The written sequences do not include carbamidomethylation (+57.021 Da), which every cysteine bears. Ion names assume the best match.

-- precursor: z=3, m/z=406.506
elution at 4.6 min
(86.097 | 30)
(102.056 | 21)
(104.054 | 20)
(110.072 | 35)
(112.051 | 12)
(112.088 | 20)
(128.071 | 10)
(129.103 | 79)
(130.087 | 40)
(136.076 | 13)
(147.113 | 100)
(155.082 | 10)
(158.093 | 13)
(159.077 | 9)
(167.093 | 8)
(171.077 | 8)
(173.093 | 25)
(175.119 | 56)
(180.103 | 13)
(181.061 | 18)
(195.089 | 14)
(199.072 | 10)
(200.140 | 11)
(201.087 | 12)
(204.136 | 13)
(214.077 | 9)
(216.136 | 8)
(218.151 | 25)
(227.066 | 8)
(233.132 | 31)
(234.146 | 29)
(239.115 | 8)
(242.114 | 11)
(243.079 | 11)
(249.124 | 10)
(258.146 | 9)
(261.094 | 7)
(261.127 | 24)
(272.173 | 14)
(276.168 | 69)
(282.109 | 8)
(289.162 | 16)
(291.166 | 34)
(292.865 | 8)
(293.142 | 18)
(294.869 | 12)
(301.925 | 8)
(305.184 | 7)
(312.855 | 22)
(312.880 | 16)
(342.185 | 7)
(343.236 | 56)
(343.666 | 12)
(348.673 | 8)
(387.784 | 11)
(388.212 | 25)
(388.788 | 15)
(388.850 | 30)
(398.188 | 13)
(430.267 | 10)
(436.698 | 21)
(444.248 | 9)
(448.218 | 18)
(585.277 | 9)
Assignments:
a1	102.056
imm H	110.072
imm R-NH3	112.088
y1-NH3	158.093
y1	175.119
b2-H2O	227.066
y2	276.168
y5++	293.142
y6++	343.666
y8++	436.698
y4	448.218
y5	585.277
Rank 1: EDTGETHGDTR (prob. 99%)
Modified residues: none
Bonds covered: 6 of 10
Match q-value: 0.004
Taxon: Homo sapiens

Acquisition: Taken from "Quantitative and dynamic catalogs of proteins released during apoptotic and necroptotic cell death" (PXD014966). Sample: Homo sapiens. Digestion was done with trypsin. Fragmentation by HCD.